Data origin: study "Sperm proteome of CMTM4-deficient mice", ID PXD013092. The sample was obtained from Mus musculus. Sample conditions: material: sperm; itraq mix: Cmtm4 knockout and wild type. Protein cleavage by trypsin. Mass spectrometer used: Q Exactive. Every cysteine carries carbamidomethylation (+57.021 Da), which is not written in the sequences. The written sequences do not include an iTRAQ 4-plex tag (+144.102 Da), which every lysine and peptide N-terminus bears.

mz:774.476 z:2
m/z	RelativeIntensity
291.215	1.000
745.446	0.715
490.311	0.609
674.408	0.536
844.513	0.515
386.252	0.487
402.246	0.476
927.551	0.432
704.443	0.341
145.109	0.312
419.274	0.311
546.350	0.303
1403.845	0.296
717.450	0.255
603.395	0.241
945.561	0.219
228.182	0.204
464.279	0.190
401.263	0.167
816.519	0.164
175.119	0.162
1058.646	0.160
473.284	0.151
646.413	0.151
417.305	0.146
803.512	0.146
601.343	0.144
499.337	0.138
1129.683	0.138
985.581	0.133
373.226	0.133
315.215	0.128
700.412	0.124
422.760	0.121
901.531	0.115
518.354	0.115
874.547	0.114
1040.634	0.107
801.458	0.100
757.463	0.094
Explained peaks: 145.109 is whole tag, 291.215 is y1, 401.263 is y2-H2O, 402.246 is y2-NH3, 417.305 is b1, 419.274 is y2, 422.760 is b5^2, 464.279 is b6-H2O^2, 473.284 is b6^2, 490.311 is y3, 518.354 is a2, 546.350 is b2, 603.395 is y4, 646.413 is a3, 674.408 is b3, 704.443 is y5, 717.450 is a4, 745.446 is b4, 803.512 is y6, 816.519 is a5, 844.513 is b5, 874.547 is y7, 927.551 is b6-H2O, 945.561 is b6, 985.581 is y8-NH3, 1040.634 is b7-H2O, 1058.646 is b7, 1129.683 is b8
Putative peptide: KEQAVTLAQK, probability 0.99
Mods: only the fixed ones
Cleavages seen: 9 of 9
Measured neutral mass: 1546.937 Da